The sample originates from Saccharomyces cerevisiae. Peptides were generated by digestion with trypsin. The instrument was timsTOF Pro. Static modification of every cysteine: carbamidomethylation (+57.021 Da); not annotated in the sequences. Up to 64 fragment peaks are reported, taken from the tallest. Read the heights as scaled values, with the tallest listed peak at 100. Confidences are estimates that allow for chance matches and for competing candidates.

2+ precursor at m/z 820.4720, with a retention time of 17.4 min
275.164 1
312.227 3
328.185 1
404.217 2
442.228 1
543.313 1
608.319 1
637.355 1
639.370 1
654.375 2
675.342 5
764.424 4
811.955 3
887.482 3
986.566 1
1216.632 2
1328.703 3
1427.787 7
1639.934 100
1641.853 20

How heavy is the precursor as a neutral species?
Computed: 1638.929 Da. Method: (m/z − 1.00728) × 2.

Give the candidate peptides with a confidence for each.
* LVVLDNVIVRDEQK	99%

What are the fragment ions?
404.217 -> y3 | 675.342 -> y5 | 887.482 -> y7 | 986.566 -> y8 | 608.319 -> y10++ | 1328.703 -> y11 | 1427.787 -> y12 | 312.227 -> b3 | 654.375 -> b6 | 637.355 -> b6-NH3 | 811.955 -> prec-NH3++ | 1639.934 -> prec | 328.185 -> internal VLD | 442.228 -> internal VLDN

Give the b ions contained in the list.
b3 and b6.

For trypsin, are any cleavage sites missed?
Yes; the enzyme missed 1, after R10.

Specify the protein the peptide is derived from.
mRNA export factor MEX67 (MEX67, Q99257), residues 243 to 256.